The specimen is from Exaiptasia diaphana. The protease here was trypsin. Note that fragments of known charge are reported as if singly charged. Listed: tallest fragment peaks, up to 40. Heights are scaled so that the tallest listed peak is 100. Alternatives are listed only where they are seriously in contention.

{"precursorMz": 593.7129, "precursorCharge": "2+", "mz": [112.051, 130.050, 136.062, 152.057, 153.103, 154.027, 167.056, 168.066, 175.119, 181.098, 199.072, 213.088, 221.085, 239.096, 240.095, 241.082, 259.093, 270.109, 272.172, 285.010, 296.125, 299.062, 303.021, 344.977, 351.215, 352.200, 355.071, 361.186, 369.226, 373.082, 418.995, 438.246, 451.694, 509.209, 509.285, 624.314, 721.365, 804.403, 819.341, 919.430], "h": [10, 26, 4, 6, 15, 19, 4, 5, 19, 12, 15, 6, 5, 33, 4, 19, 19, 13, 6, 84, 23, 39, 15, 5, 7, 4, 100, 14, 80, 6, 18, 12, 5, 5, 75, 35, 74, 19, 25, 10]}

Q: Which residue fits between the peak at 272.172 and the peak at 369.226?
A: A difference of 97.054 is observed; it matches proline (P), residue mass 97.053.

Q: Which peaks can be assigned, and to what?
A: {"y1": 175.119, "internal PD": 213.088, "b3-98": 270.109, "y2": 272.172, "y3-18": 351.215, "y3-17": 352.200, "y7-98^2": 361.186, "y3": 369.226, "y4-98": 438.246, "y8-98^2": 451.694, "y9-98^2": 509.209, "y5-98": 509.285, "y6-98": 624.314, "y7-98": 721.365, "y7": 819.341}

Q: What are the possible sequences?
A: ADT(ph)PDAS(ph)PPR
Match confidence: almost certain, 99%
Not ruled out: none